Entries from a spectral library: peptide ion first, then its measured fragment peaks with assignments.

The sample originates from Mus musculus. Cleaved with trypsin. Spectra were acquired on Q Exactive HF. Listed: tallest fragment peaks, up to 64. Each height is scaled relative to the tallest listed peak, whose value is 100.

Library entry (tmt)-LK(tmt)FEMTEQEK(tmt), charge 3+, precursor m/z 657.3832
101.072 4 imm. Q
102.056 4 imm. E
110.072 21
120.081 4 imm. F
136.076 3
159.092 3
173.150 8
175.119 4
175.157 3
176.160 7
186.154 5
188.160 6
197.129 3
215.139 3
225.124 6
230.171 100 intact tag
242.150 18
243.134 5
256.145 3
284.140 6
301.244 7
313.244 3
315.260 8 a1
329.239 9
331.218 5
343.255 11 b1
354.224 3
355.234 3
376.276 51 y1
382.185 3
386.261 4
410.296 4
442.323 6
447.314 5
471.277 3
471.315 3
473.330 10
474.819 7
475.348 11
487.309 3 y2-H2O
488.816 14 b4++
505.319 16 y2
529.355 5
540.339 3
546.383 6
554.339 4 b5++
576.357 10
600.321 4
603.407 4
616.351 6 y3-NH3
633.379 5 y3
699.499 3
700.509 3 b2
717.448 8
762.422 4 y4
815.443 3
830.531 5
863.470 5 y5
888.408 3
908.008 4
959.574 3
976.624 4 b4
1001.495 4
1072.531 6
Est. probability: 99%

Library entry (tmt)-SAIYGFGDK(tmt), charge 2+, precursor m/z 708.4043
100.098 1
100.104 1
101.072 2
110.072 21
120.081 12 imm. F
136.076 8 imm. Y
156.123 2
158.092 2
158.137 1
173.150 5
175.119 6
175.157 4
176.160 6
186.154 6
188.160 10
195.088 3
221.161 2
229.168 3
230.171 100 intact tag
235.120 4
248.181 1
287.193 3
289.208 10 a1
301.244 2
313.245 1
315.261 3
317.203 26 b1
331.218 3
331.255 1
360.245 20 a2
370.230 7 b2-H2O
373.173 1
376.276 47 y1
388.240 59 b2
466.287 3
473.329 16 a3
489.361 2
491.305 4 y2
494.283 9
501.325 33 b3
548.326 13 y3
569.283 4
613.356 4
636.390 5 a4
641.352 11
664.389 15 b4
695.397 5 y4
721.411 12 b5
745.340 1
752.416 18 y5
758.352 1
840.484 5 a6
868.481 5 b6
915.482 15 y6
1028.563 4 y7
1040.525 6 b8
1058.535 2
1099.597 3 y8
1186.633 3
1257.682 3
1258.661 8
1259.679 3
1260.685 4
1261.677 6
Est. probability: 99%

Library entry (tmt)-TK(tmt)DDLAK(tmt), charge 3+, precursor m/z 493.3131
100.104 3
117.066 3
155.126 6
156.123 3
158.130 2
158.137 3
170.093 3
173.150 13
175.157 6
176.160 12
185.093 3
186.153 8
188.103 3
188.160 10
214.524 6
218.151 6
230.171 100 intact tag
287.192 3
303.223 4 a1
330.744 2
331.219 8 b1
366.263 3
376.276 35 y1
402.255 27 b3++
423.777 9
447.314 33 y2
459.769 71 b4++
473.329 27
516.312 7 b5++
560.397 32 y3
560.837 7
574.352 6
624.883 7
645.379 3
646.375 8
648.388 9
649.387 10
651.893 8
660.400 12
660.902 37
662.406 26
675.427 20 y4
689.368 8
760.407 8
761.405 21
763.418 14
790.452 7 y5
873.486 3
874.484 3
876.499 3
877.492 2
918.534 13 b4
948.533 3
993.599 3
1091.634 6
1120.668 3
1145.646 8
1150.656 5
1151.666 7
1161.666 6
1163.666 17
1166.674 3
1167.690 13
1169.685 14
Est. probability: 99%

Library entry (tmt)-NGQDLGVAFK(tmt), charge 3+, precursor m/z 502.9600
102.056 12
110.072 16
120.081 35 imm. F
136.076 3
138.128 6
143.118 4
157.098 4 int GV
167.056 7
173.129 10
175.119 6
176.160 4
183.113 7
188.160 3
191.118 6
199.072 7
201.124 4
230.171 51 intact tag
248.181 5
256.156 5
270.145 5
287.192 5
299.062 16
313.659 3
315.260 4
343.254 5
344.213 13 b1
344.977 5
360.245 6
376.276 62 y1
388.240 21
390.201 4
401.234 8 b2
418.262 8
444.267 5
458.281 4
489.361 3
501.299 6 a3
507.314 15
523.345 42 y2
529.294 11 b3
535.309 37
572.333 9
573.329 5 y9-H2O++
578.351 11
594.382 41 y3
606.346 33
627.295 6 b4-NH3
632.366 4
641.348 4
642.349 7
643.316 5
644.321 100 b4
659.356 9
660.361 13
665.384 9
675.367 12
693.380 15
729.417 3
745.452 4
750.471 5 y5
757.405 15 b5
773.443 5
814.427 54 b6
875.486 4
Est. probability: 90%